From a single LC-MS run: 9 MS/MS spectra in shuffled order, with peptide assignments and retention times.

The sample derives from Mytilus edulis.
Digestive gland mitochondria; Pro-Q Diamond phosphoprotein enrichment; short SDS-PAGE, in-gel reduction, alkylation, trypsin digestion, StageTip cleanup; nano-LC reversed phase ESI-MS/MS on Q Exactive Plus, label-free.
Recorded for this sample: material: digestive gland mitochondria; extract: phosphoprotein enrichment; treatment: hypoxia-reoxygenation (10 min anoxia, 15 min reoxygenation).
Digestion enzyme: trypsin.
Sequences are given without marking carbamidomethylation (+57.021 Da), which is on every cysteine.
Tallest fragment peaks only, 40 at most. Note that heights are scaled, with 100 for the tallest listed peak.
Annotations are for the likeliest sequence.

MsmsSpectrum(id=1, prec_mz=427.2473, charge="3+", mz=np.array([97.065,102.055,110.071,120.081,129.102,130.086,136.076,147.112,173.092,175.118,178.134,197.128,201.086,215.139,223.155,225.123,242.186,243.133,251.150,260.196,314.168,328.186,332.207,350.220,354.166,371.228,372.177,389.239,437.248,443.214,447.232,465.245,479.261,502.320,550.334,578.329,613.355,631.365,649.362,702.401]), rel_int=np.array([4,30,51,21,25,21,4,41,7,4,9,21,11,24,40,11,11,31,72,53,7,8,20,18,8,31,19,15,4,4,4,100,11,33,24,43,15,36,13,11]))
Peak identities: immonium E at 102.055, immonium H at 110.071, y(1)-H2O at 129.102, y(1)-NH3 at 130.086, y(1) at 147.112, AE-CO internal at 173.092, AE internal at 201.086, EL-CO internal at 215.139, a(2) at 223.155, EL-H2O internal at 225.123, y(2)-H2O at 242.186, EL internal at 243.133, b(2) at 251.150, y(2) at 260.196, LAE internal at 314.168, LVD internal at 328.186, b(3)-H2O at 332.207, b(3) at 350.220, ELE-H2O internal at 354.166, y(3)-H2O at 371.228, ELE internal at 372.177, y(3) at 389.239, b(8)-H2O++ at 437.248, AELE internal at 443.214, b(4)-H2O at 447.232, b(4) at 465.245, y(4) at 502.320, a(5) at 550.334, b(5) at 578.329, y(5)-H2O at 613.355, y(5) at 631.365, b(6) at 649.362, y(6) at 702.401
Putative peptide: HLVDLAELELK
Match probability: 99%
Eluted at 99.1 min

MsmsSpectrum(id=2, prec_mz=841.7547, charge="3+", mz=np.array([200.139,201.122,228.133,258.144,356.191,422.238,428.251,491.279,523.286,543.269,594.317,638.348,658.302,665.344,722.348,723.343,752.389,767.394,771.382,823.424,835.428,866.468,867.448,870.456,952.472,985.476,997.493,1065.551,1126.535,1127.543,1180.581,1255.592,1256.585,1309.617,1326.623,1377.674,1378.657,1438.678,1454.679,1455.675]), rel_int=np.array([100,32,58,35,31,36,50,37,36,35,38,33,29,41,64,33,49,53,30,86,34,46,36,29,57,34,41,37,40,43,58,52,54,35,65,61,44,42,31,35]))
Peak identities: y(2)-NH3 at 258.144, y(3) at 422.238, b(4) at 428.251, y(4) at 523.286, b(5) at 543.269, y(5) at 594.317, b(6) at 658.302, y(7) at 752.389, b(7) at 771.382, y(8) at 823.424, b(8) at 870.456, y(9) at 952.472, b(9) at 985.476, y(10) at 1065.551, y(11) at 1180.581, y(12) at 1309.617, b(12)-NH3 at 1326.623
Putative peptide: GEKLDDLVDKTEDLEASAATFQK
Match probability: 99%
Apparently also in the isolation window: NIQAEEMVEFSSGLK, charge 2, m/z 841.41; its peaks: b(2) at 228.133, b(3) at 356.191, y(5) at 491.279, y(6) at 638.348, y(7) at 767.394, y(9) at 997.493, y(10) at 1126.535, y(13) at 1454.679
Eluted at 111.9 min

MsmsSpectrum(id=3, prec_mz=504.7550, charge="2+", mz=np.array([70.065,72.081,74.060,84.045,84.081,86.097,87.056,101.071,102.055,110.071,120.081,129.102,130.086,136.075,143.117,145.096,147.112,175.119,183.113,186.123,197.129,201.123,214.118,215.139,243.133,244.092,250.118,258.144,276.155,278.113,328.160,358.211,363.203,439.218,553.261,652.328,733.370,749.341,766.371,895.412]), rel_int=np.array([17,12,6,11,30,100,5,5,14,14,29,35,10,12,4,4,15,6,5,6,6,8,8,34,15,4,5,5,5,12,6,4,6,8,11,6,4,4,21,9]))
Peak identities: immonium V at 72.081, immonium E-H2O at 84.045, immonium K-NH3 at 84.081, immonium L/I at 86.097, immonium N at 87.056, immonium E at 102.055, y(1)-H2O at 129.102, y(1)-NH3 at 130.086, immonium Y at 136.075, y(1) at 147.112, NV-CO internal at 186.123, NV internal at 214.118, a(2) at 215.139, b(2) at 243.133, EN internal at 244.092, NY-CO internal at 250.118, y(2)-H2O at 258.144, y(2) at 276.155, NY internal at 278.113, NVN internal at 328.160, y(3) at 439.218, y(4) at 553.261, y(5) at 652.328, y(6)-NH3 at 749.341, y(6) at 766.371, y(7) at 895.412
Putative peptide: LENVNYEK
Match probability: 99%
Eluted at 31.4 min

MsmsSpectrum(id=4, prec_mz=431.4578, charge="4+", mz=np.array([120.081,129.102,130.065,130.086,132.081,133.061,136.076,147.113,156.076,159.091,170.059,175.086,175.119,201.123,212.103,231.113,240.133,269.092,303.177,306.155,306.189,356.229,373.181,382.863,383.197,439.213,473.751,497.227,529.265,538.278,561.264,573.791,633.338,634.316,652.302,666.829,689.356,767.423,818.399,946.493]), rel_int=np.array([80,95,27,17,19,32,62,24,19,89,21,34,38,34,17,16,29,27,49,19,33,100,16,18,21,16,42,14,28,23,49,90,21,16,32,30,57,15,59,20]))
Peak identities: immonium F at 120.081, immonium W at 159.091, y(1) at 175.119, y(2) at 303.177, y(9)+++ at 382.863, y(9)+++ isotope at 383.197, y(7)++ at 473.751, y(8)-H2O++ at 529.265, y(4) at 561.264, y(9)++ at 573.791, y(10)++ at 666.829, y(5) at 689.356, y(6) at 818.399, y(7) at 946.493
Putative peptide: DQFWAEKEKEEQR
Match probability: 99%
Eluted at 48.1 min

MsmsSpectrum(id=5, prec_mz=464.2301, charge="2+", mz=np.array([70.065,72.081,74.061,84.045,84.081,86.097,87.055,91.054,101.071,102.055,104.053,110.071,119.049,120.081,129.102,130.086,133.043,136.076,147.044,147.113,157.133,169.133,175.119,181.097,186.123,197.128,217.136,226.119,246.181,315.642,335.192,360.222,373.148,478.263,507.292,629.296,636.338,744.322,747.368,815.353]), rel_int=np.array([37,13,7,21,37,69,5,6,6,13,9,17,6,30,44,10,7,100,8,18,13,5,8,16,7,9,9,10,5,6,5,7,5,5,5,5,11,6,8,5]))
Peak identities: immonium V at 72.081, immonium E-H2O at 84.045, immonium K-NH3 at 84.081, immonium N at 87.055, immonium Q at 101.071, immonium E at 102.055, immonium F at 120.081, y(1)-H2O at 129.102, y(1)-NH3 at 130.086, immonium Y at 136.076, y(1) at 147.113, y(2) at 246.181, y(3) at 360.222, y(4) at 507.292, y(5) at 636.338, y(6)-NH3 at 747.368
Putative peptide: YQEFNVK
Match probability: 90%
Eluted at 42.9 min

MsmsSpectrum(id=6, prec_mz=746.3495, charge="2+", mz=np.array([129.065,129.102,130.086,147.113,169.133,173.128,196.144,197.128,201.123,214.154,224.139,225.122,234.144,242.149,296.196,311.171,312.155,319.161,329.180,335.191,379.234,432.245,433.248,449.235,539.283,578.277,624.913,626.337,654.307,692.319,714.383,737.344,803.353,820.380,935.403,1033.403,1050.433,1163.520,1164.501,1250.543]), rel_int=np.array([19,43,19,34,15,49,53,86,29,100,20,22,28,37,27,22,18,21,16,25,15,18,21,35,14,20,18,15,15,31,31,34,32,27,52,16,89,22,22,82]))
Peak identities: y(1)-H2O at 129.102, y(1)-NH3 at 130.086, y(1) at 147.113, LS-CO internal at 173.128, LS internal at 201.123, a(2) at 214.154, b(2)-H2O at 224.139, b(2)-NH3 at 225.122, y(2) at 234.144, b(2) at 242.149, b(3)-H2O at 311.171, b(3)-NH3 at 312.155, b(3) at 329.180, y(3) at 335.191, y(4) at 449.235, b(5)-H2O at 539.283, y(5) at 578.277, b(6)-H2O at 654.307, y(6) at 692.319, precursor-H2O++ at 737.344, y(7)-NH3 at 803.353, y(7) at 820.380, y(8) at 935.403, y(9)-NH3 at 1033.403, y(9) at 1050.433, y(10) at 1163.520, y(11) at 1250.543
Putative peptide: QLSLDDQNENTSK
Match probability: 99%
Eluted at 45.0 min

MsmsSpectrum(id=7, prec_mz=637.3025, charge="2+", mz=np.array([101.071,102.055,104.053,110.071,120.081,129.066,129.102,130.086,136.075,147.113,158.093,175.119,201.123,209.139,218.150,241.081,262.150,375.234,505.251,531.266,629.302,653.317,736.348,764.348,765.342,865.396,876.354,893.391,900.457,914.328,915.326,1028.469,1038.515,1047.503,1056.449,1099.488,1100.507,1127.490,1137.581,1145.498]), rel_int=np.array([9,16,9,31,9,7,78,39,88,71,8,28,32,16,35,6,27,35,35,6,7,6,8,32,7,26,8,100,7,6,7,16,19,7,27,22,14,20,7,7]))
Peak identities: immonium Q at 101.071, immonium E at 102.055, immonium M at 104.053, y(1)-H2O at 129.102, y(1)-NH3 at 130.086, immonium Y at 136.075, y(1) at 147.113, y(2)-NH3 at 201.123, y(2) at 218.150, b(4) at 505.251, b(6) at 764.348, y(7)-H2O at 865.396, b(7)-NH3 at 876.354, b(7) at 893.391, b(8) at 1056.449, y(9)-H2O at 1099.488, b(9) at 1127.490
Putative peptide: RAYNMQEYAK
Match probability: 99%
Eluted at 30.8 min

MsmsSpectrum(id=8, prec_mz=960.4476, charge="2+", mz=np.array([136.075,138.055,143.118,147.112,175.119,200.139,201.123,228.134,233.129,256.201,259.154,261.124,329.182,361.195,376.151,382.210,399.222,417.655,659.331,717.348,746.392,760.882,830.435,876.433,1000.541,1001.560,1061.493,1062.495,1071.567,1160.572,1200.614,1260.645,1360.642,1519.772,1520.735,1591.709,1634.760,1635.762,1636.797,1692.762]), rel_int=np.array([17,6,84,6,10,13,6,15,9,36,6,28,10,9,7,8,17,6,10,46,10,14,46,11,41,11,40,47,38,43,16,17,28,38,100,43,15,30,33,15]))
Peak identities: y(1) at 175.119, a(2) at 200.139, b(2) at 228.134, b(3) at 329.182, b(4)-H2O at 382.210, y(6) at 717.348, y(7) at 830.435, y(9) at 1000.541, y(10) at 1071.567, y(11) at 1200.614, y(12) at 1360.642, y(14) at 1591.709, y(15) at 1692.762
Putative peptide: NLTACCEAGIIGQDLER
Match probability: 99%
Eluted at 91.4 min

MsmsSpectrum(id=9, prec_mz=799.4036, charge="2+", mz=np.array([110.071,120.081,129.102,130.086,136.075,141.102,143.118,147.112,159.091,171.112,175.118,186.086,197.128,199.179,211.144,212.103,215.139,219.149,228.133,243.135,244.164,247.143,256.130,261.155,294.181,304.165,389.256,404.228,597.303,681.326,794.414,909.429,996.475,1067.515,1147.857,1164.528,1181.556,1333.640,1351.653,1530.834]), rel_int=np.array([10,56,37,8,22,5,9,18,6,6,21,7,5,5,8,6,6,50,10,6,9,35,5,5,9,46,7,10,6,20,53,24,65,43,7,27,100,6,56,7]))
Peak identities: immonium F at 120.081, immonium Y at 136.075, GI-CO internal at 143.118, GI internal at 171.112, y(1) at 175.118, NA internal at 186.086, a(2) at 219.149, IN internal at 228.133, b(2) at 247.143, b(3) at 304.165, y(4) at 404.228, y(6) at 681.326, y(7) at 794.414, y(8) at 909.429, y(9) at 996.475, y(10) at 1067.515, y(11)-NH3 at 1164.528, y(11) at 1181.556, y(13)-H2O at 1333.640, y(13) at 1351.653
Putative peptide: FVGINASDINYTAGR
Match probability: 99%
Eluted at 88.3 min